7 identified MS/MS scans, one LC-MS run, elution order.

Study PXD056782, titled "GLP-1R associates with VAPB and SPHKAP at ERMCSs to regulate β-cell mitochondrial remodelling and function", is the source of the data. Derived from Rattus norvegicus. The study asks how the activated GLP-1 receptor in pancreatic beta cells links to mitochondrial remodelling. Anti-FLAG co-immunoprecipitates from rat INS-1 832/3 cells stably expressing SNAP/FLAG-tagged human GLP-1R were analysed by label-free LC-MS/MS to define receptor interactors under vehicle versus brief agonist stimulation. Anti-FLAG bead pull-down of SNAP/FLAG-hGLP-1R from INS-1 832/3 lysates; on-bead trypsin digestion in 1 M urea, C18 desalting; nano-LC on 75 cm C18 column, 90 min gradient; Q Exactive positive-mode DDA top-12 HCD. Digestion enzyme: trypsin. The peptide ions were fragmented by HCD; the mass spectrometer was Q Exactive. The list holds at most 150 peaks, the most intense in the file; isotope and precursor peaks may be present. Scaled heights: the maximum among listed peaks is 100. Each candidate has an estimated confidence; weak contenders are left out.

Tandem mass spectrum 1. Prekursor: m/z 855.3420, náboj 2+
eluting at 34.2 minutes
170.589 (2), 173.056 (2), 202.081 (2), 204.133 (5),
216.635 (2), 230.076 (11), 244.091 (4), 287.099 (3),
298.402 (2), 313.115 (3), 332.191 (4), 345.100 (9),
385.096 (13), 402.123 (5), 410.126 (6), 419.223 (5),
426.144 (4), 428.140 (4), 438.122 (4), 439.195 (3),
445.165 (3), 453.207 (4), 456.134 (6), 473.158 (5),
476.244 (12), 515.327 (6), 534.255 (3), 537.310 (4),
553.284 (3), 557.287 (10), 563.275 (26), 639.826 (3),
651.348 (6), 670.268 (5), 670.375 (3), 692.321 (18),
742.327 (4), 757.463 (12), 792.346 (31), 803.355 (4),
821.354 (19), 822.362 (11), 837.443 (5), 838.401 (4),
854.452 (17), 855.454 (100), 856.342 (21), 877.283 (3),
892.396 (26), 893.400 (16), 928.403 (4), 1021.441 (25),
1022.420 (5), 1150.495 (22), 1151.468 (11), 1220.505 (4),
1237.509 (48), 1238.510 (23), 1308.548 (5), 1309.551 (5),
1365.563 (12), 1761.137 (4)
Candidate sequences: {"DNDGASEEAEESGSQGK": "99%"}
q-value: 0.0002
Species: Rattus norvegicus
Order not fixed by the main ion series: D1-N2, S6-E7, G16-K17
Ions assigned:
173.056	int(DG)
202.081	a2
204.133	y2
230.076	b2
244.091	int(DGA)
287.099	int(NDG)
332.191	y3
345.100	b3
385.096	b4-NH3
402.123	b4
419.223	y4
445.165	a5
456.134	b5-NH3
473.158	b5
476.244	y5
563.275	y6
692.321	y7
803.355	y8-H2O
821.354	y8
822.362	y8 M+1
892.396	y9
893.400	y9 M+1
1021.441	y10
1237.509	y12
1238.510	y12 M+1
1308.548	y13
1309.551	y13 M+1
1365.563	y14

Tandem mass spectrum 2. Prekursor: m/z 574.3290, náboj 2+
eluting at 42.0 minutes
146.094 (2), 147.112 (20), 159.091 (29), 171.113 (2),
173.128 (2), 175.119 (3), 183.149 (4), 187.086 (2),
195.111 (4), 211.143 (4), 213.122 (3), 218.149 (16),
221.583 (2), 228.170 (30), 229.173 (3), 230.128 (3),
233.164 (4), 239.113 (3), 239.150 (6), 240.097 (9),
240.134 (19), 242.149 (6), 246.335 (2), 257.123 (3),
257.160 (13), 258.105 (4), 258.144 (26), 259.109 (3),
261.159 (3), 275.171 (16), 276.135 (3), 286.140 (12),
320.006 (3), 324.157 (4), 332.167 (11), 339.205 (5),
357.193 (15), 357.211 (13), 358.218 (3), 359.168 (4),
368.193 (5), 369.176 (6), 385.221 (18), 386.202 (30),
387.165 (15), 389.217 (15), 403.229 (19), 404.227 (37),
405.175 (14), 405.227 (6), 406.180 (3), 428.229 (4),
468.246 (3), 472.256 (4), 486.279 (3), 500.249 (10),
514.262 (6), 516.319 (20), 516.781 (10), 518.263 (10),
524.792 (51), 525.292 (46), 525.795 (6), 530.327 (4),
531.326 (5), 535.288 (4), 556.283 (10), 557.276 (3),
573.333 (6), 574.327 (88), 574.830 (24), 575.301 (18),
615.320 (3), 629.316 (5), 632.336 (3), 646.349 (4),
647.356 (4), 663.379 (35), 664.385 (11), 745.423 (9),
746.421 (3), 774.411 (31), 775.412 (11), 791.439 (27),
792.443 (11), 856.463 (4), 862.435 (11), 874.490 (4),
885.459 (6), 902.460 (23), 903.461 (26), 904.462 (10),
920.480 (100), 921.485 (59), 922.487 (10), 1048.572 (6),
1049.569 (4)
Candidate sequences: {"VKEQFLQQK": "99%"}
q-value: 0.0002
Species: Rattus norvegicus
Order not fixed by the main ion series: none
Ions assigned:
147.112	y1
211.143	b2-NH3
228.170	b2
229.173	b2 M+1
233.164	int(FL-CO)
242.149	int(LQ)
257.123	int(QQ)
257.160	y2-H2O
258.144	y2-NH3
261.159	int(FL)
275.171	y2
276.135	int(QF)
339.205	b3-H2O
357.211	b3
358.218	b3 M+1
385.221	y3-H2O
386.202	y3-NH3
387.165	int(EQF-H2O)
389.217	int(QFL)
403.229	y3
405.175	int(EQF)
406.180	int(EQF) M+1
468.246	b4-NH3
518.263	int(EQFL)
524.792	y8^2
525.292	y8^2 M+1
525.795	y8^2 M+2
574.327	precursor^2
574.830	precursor^2 M+1
632.336	b5
646.349	y5-NH3
663.379	y5
664.385	y5 M+1
745.423	b6
746.421	b6 M+1
774.411	y6-NH3
775.412	y6-NH3 M+1
791.439	y6
792.443	y6 M+1
856.463	b7-NH3
903.461	y7-NH3
904.462	y7-NH3 M+1
920.480	y7
921.485	y7 M+1
922.487	y7 M+2
1048.572	y8
1049.569	y8 M+1

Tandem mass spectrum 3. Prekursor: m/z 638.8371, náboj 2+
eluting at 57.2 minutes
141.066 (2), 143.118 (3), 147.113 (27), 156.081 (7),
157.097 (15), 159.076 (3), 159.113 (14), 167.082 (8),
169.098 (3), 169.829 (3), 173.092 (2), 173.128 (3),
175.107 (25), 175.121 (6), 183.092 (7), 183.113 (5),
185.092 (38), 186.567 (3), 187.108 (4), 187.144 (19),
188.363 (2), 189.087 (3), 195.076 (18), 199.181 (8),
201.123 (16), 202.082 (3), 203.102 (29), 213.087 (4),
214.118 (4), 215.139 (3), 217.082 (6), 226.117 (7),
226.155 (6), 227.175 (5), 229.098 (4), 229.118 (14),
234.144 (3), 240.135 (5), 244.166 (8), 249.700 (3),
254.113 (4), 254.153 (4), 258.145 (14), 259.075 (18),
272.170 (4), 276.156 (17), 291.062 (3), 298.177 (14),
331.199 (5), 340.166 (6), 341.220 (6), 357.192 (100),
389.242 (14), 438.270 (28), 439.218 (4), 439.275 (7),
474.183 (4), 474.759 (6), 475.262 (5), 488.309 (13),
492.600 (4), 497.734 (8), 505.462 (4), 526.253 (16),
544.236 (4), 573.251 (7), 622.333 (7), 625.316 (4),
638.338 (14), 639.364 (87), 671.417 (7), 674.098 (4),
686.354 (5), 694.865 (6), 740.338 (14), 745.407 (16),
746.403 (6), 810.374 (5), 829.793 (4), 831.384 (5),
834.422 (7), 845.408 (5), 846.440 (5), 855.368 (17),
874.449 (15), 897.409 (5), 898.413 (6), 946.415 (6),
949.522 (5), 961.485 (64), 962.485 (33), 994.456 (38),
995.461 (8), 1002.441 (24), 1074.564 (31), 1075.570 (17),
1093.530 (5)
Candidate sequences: {"TTLSEQEVLEK": "99%"}
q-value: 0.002
Order not fixed by the main ion series: Q6-E7
Ions assigned:
147.113	y1
175.107	a2
185.092	b2-H2O
203.102	b2
258.145	y2-H2O
276.156	y2
298.177	b3-H2O
389.242	y3
474.183	int(SEQE)
488.309	y4
745.407	y6
874.449	y7
961.485	y8
962.485	y8 M+1
1074.564	y9
1075.570	y9 M+1
Probably mixed in: SPVPSAFSDQSR [z=2] - y1 175.121, b7 686.354, y7 810.374, y8 897.409, y9 994.456, y10 1093.530

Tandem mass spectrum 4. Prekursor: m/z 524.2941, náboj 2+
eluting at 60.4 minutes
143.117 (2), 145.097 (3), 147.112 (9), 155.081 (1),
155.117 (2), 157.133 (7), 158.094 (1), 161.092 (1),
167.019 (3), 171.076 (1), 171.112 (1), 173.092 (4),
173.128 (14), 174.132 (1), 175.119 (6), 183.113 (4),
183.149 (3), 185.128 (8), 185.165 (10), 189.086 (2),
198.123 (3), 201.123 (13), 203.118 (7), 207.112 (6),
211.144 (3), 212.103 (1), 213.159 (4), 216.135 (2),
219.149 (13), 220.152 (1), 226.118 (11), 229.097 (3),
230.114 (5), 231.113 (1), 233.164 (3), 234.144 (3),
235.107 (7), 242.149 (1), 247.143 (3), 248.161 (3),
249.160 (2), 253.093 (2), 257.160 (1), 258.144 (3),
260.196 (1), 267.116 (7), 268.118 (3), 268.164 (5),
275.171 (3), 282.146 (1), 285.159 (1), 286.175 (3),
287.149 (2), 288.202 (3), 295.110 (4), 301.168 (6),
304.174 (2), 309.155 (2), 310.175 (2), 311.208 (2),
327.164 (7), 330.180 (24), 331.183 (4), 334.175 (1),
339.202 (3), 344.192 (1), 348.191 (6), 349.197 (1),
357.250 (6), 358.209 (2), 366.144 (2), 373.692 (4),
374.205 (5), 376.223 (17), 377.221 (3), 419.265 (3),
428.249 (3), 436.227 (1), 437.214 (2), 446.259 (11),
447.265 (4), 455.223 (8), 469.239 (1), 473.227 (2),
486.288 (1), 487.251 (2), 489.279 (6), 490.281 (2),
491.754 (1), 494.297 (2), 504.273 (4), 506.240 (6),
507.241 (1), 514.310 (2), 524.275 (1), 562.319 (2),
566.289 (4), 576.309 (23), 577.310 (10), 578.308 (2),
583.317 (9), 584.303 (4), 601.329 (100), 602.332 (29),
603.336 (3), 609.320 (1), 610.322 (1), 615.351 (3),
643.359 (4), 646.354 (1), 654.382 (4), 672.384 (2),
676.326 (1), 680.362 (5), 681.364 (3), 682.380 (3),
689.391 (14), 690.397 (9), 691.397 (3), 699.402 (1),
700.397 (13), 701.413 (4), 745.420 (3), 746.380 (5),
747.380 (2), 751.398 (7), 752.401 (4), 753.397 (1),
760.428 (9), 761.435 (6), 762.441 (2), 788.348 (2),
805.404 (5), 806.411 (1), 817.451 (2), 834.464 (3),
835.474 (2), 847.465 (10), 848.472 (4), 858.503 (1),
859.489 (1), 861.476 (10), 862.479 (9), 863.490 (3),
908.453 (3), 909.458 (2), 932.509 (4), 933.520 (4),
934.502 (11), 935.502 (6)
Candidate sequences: {"LSFVPQTQK": "99%"}
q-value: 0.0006
Species: Rattus norvegicus
Order not fixed by the main ion series: none
Ions assigned:
147.112	y1
173.128	a2
174.132	a2 M+1
183.113	b2-H2O
198.123	int(PQ-CO)
201.123	b2
207.112	int(SF-CO)
212.103	int(QT-H2O)
219.149	int(FV-CO)
220.152	int(FV-CO) M+1
226.118	int(PQ)
230.114	int(QT)
235.107	int(SF)
247.143	int(FV)
257.160	y2-H2O
258.144	y2-NH3
275.171	y2
301.168	y5^2
309.155	int(PQT-H2O)
327.164	int(PQT)
330.180	b3-H2O
331.183	b3-H2O M+1
334.175	int(SFV)
348.191	b3
349.197	b3 M+1
358.209	y3-H2O
376.223	y3
455.223	int(PQTQ)
487.251	y4-NH3
504.273	y4
583.317	y5-H2O
584.303	y5-NH3
601.329	y5
602.332	y5 M+1
603.336	y5 M+2
682.380	y6-H2O
700.397	y6
847.465	y7
848.472	y7 M+1
934.502	y8
935.502	y8 M+1

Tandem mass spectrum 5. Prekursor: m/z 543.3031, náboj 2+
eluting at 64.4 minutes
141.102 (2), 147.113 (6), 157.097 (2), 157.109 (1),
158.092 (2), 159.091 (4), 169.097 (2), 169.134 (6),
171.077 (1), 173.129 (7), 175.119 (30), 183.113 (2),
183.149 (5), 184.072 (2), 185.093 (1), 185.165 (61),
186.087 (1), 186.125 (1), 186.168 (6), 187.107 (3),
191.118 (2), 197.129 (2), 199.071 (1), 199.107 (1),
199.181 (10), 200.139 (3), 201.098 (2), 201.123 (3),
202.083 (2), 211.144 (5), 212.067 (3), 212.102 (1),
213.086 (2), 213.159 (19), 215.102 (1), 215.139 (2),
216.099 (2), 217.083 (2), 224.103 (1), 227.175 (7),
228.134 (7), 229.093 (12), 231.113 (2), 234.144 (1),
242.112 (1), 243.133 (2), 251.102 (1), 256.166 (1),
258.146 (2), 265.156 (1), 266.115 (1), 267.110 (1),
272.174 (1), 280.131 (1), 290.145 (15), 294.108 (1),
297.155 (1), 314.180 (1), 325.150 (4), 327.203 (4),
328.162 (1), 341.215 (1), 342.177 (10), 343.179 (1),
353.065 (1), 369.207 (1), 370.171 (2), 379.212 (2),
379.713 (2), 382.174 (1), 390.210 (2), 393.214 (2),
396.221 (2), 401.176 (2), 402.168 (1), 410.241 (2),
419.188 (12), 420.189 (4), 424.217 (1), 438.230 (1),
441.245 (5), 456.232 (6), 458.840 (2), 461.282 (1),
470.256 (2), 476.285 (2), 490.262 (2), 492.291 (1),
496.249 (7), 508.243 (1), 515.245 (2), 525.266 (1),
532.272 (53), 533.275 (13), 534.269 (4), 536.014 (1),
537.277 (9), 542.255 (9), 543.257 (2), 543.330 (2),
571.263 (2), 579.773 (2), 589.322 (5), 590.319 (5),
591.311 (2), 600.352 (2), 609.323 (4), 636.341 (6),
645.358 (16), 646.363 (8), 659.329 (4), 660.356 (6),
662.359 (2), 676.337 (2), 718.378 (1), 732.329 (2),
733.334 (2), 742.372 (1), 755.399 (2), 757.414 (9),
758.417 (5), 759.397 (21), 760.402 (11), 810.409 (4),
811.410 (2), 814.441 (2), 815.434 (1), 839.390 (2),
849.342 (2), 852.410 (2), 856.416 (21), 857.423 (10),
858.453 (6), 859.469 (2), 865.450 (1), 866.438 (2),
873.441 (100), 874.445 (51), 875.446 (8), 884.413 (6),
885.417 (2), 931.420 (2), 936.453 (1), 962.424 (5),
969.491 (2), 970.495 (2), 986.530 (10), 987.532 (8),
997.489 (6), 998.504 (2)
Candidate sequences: {"VINNILEDR": "99%"}
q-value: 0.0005
Species: Rattus norvegicus
Order not fixed by the main ion series: none
Ions assigned:
157.109	y1-H2O
158.092	y1-NH3
175.119	y1
185.165	a2
186.168	a2 M+1
199.181	int(IL-CO)
200.139	int(IN-CO)
201.098	int(NN-CO)
213.159	b2
215.139	int(LE-CO)
227.175	int(IL)
228.134	int(IN)
229.093	int(NN)
243.133	int(LE)
290.145	y2
314.180	y5-H2O^2
327.203	b3
341.215	int(NIL)
342.177	int(INN)
343.179	int(INN) M+1
401.176	y3-H2O
419.188	y3
420.189	y3 M+1
424.217	b4-NH3
441.245	b4
515.245	y4-NH3
532.272	y4
533.275	y4 M+1
645.358	y5
646.363	y5 M+1
742.372	y6-NH3
759.397	y6
760.402	y6 M+1
856.416	y7-NH3
857.423	y7-NH3 M+1
873.441	y7
874.445	y7 M+1
875.446	y7 M+2
969.491	y8-NH3
970.495	y8-NH3 M+1
986.530	y8
987.532	y8 M+1

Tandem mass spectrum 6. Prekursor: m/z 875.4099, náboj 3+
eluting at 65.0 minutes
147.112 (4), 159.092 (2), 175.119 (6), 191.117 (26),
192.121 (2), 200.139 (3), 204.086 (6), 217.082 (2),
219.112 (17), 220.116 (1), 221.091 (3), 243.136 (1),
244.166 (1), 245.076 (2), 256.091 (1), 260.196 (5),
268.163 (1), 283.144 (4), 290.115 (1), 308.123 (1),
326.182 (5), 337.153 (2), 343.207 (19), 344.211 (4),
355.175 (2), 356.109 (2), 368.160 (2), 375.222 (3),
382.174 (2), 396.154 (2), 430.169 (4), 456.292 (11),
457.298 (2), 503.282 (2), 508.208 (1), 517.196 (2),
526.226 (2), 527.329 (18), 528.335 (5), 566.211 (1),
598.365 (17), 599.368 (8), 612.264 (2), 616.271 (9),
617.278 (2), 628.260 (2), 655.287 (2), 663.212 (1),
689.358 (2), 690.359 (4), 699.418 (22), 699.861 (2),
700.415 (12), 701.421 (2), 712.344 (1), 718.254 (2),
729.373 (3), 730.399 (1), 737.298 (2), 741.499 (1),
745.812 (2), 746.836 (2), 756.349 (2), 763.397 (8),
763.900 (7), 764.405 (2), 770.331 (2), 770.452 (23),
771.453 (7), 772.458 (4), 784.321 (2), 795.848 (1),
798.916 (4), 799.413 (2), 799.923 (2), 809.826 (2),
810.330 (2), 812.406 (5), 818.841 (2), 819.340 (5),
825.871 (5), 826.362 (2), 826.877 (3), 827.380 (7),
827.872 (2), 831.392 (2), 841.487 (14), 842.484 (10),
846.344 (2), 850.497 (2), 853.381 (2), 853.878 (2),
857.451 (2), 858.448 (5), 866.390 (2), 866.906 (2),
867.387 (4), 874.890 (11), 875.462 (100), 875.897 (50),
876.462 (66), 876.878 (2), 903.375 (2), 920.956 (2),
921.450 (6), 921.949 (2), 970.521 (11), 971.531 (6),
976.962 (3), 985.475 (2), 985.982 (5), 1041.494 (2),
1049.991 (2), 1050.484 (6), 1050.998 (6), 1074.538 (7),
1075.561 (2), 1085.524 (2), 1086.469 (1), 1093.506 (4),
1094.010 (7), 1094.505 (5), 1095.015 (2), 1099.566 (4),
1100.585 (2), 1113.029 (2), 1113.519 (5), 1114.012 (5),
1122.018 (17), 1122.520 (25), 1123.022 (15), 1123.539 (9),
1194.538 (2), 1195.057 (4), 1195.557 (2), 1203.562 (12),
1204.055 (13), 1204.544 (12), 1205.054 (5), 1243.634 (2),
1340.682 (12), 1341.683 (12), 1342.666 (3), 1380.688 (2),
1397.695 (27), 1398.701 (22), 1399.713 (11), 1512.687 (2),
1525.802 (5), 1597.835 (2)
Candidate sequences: {"AFYGSEEDEAKGPGSEEAATAALPAR": "99%"}
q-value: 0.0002
Order not fixed by the main ion series: A1-F2, D8-E9, G14-S15, P24-A25
Ions assigned:
175.119	y1
191.117	a2
192.121	a2 M+1
200.139	int(AK)
217.082	int(SE)
219.112	b2
220.116	b2 M+1
221.091	int(YG)
245.076	int(ED)
290.115	int(YGS-H2O)
308.123	int(YGS)
326.182	y3-NH3
343.207	y3
344.211	y3 M+1
368.160	int(FYG)
382.174	b3
456.292	y4
457.298	y4 M+1
508.208	b5-H2O
526.226	b5
527.329	y5
528.335	y5 M+1
598.365	y6
599.368	y6 M+1
690.359	y15-H2O^2
699.418	y7
700.415	y7 M+1
701.421	y7 M+2
763.397	y16^2
763.900	y16^2 M+1
764.405	y16^2 M+2
770.452	y8
771.453	y8 M+1
772.458	y8 M+2
784.321	b7
798.916	y17^2
799.413	y17^2 M+1
818.841	b16-H2O^2
819.340	b16-NH3^2
841.487	y9
842.484	y9 M+1
920.956	y19^2
970.521	y10
971.531	y10 M+1
976.962	y20-NH3^2
985.475	y20^2
985.982	y20^2 M+1
1041.494	y21-NH3^2
1049.991	y21^2
1093.506	y22^2
1094.010	y22^2 M+1
1094.505	y22^2 M+2
1095.015	y22^2 M+3
1099.566	y11
1113.029	y23-H2O^2
1113.519	y23-NH3^2
1114.012	y23-NH3^2 M+1
1122.018	y23^2
1122.520	y23^2 M+1
1123.022	y23^2 M+2
1194.538	y24-H2O^2
1195.057	y24-NH3^2
1195.557	y24-NH3^2 M+1
1203.562	y24^2
1204.055	y24^2 M+1
1243.634	y13
1340.682	y14
1341.683	y14 M+1
1380.688	y15-NH3
1397.695	y15
1398.701	y15 M+1
1399.713	y15 M+2
1525.802	y16

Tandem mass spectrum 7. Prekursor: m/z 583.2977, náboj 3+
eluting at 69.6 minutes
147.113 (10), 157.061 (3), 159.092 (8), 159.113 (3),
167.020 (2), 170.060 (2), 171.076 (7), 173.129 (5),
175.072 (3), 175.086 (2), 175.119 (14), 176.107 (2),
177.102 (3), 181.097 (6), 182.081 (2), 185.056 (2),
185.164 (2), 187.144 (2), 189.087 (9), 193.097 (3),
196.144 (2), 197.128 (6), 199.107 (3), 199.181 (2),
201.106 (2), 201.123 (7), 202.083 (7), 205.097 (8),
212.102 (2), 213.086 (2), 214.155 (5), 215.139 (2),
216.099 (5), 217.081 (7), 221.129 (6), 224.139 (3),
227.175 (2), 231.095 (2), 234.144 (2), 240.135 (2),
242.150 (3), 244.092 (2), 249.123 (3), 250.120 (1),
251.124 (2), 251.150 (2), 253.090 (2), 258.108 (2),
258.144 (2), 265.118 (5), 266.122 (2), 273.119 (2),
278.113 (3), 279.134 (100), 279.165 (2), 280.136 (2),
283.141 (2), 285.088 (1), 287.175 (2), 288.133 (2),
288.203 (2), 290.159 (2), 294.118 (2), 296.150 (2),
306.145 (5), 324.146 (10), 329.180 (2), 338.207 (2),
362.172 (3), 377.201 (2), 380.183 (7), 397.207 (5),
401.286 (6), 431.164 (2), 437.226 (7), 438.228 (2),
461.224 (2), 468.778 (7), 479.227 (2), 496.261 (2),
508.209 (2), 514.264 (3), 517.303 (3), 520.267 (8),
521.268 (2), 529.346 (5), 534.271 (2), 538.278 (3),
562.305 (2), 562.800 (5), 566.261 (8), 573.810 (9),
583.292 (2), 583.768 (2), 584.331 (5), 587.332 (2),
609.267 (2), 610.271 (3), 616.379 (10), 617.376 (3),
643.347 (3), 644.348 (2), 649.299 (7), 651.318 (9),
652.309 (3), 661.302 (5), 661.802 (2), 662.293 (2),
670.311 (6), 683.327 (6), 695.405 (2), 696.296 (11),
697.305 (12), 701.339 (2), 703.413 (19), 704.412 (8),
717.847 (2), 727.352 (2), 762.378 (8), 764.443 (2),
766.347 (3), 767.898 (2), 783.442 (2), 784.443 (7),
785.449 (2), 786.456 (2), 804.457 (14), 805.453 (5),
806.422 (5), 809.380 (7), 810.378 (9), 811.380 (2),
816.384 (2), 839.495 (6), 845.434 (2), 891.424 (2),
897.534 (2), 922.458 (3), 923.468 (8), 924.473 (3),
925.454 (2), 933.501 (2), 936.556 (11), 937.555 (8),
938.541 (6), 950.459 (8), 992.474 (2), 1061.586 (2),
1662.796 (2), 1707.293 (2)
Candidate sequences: {"HWITYNETSSQLLR": "99%"}
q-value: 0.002
Species: Rattus norvegicus
Order not fixed by the main ion series: H1-W2
Ions assigned:
159.092	Imm-W
175.119	y1
288.203	y2
296.150	a2
324.146	b2
329.180	int(SQL)
401.286	y3
437.226	b3
438.228	b3 M+1
520.267	b4-H2O
521.268	b4-H2O M+1
529.346	y4
538.278	b4
610.271	b10^2
616.379	y5
683.327	b5-H2O
701.339	b5
703.413	y6
704.412	y6 M+1
804.457	y7
805.453	y7 M+1
933.501	y8